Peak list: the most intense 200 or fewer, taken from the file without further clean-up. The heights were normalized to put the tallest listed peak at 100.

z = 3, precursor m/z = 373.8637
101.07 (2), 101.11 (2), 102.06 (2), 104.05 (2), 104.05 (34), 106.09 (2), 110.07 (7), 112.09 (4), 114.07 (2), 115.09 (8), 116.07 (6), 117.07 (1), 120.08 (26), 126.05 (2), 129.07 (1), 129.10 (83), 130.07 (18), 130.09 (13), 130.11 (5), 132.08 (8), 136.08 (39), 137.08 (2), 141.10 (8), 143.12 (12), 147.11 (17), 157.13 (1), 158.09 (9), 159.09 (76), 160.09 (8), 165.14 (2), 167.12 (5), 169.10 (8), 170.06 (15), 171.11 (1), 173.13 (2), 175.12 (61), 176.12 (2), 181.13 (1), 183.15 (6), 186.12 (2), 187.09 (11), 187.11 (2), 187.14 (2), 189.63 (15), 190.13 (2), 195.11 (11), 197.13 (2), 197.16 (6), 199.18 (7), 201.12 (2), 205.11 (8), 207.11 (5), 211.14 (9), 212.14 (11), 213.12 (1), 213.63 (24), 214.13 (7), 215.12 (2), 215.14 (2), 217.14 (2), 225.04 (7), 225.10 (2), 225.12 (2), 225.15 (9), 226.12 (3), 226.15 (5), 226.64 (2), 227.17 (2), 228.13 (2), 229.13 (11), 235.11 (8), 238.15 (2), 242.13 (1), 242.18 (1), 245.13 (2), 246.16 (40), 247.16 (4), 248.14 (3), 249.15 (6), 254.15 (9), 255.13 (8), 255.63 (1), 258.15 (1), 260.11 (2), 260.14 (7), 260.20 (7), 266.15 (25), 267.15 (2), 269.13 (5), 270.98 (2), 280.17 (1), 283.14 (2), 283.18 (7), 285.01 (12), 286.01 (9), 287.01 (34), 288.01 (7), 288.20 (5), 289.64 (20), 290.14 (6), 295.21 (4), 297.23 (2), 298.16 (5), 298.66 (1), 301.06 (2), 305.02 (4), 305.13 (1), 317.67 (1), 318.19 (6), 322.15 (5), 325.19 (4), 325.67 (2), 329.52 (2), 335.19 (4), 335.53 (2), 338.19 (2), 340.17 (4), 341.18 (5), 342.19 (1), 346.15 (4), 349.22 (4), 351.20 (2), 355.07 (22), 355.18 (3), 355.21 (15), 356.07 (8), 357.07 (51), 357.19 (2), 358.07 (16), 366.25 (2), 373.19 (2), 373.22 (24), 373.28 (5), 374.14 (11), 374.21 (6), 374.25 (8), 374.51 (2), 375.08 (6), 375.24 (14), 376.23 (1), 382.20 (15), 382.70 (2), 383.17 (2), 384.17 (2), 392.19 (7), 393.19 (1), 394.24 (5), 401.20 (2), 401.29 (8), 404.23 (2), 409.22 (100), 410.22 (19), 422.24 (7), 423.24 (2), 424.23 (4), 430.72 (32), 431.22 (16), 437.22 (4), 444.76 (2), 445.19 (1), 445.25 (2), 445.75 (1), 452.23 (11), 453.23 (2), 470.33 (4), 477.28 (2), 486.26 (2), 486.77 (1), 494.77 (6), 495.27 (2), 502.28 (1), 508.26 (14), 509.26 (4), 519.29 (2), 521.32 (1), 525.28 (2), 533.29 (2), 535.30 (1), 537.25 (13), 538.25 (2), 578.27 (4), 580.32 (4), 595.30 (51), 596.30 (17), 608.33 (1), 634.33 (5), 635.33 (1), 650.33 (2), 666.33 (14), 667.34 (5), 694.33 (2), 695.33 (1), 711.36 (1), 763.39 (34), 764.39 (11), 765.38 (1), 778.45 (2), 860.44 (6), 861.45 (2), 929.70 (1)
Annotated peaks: 101.11 (immonium K), 104.05 (immonium M), 112.09 (immonium R-NH3), 136.08 (immonium Y), 137.08 (immonium Y isotope), 141.10 (internal PA-CO), 158.09 (y1-NH3), 159.09 (immonium W), 160.09 (immonium W isotope), 167.12 (internal PP-CO), 169.10 (internal PA), 175.12 (y1), 176.12 (y1 isotope), 195.11 (internal PP), 205.11 (y3 2+), 207.11 (internal YA-CO), 226.15 (internal KP), 229.13 (y2-NH3), 235.11 (internal YA), 242.13 (b2-H2O), 246.16 (y2), 247.16 (y2 isotope), 260.14 (b2), 266.15 (internal PPA), 289.64 (y4-NH3 2+), 290.14 (y4-NH3 2+ isotope), 298.16 (y4 2+), 298.66 (y4 2+ isotope), 340.17 (b3-NH3), 355.18 (internal PAW), 357.19 (b3), 382.20 (y6 2+), 382.70 (y6 2+ isotope), 392.19 (y3-NH3), 394.24 (internal KPPA), 409.22 (y3), 410.22 (y3 isotope), 430.72 (y7 2+), 431.22 (y7 2+ isotope), 437.22 (b4-NH3), 452.23 (internal PPAW), 453.23 (internal PPAW isotope), 486.26 (y8-NH3 2+), 494.77 (y8 2+), 495.27 (y8 2+ isotope), 508.26 (b5-NH3), 509.26 (b5-NH3 isotope), 525.28 (b5), 578.27 (y4-NH3), 595.30 (y4), 596.30 (y4 isotope), 666.33 (y5), 667.34 (y5 isotope), 694.33 (b6-NH3), 695.33 (b6-NH3 isotope), 711.36 (b6), 763.39 (y6), 764.39 (y6 isotope), 860.44 (y7), 861.45 (y7 isotope)
Candidate peptides: {"MKPPAWYAR": "99%"}
Modified residues: none
Theoretical neutral mass: 1118.5695 Da
From protein: Tektin-like protein 1 (TEKTL1, Q8IYK2)
Location: 100-108
Protein's organism: Homo sapiens
Residues the ladder does not order: none

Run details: Sampled organism(s): Homo sapiens. Recorded for this sample: material: ejaculated spermatozoa. Digestion: trypsin. Fragmentation: HCD.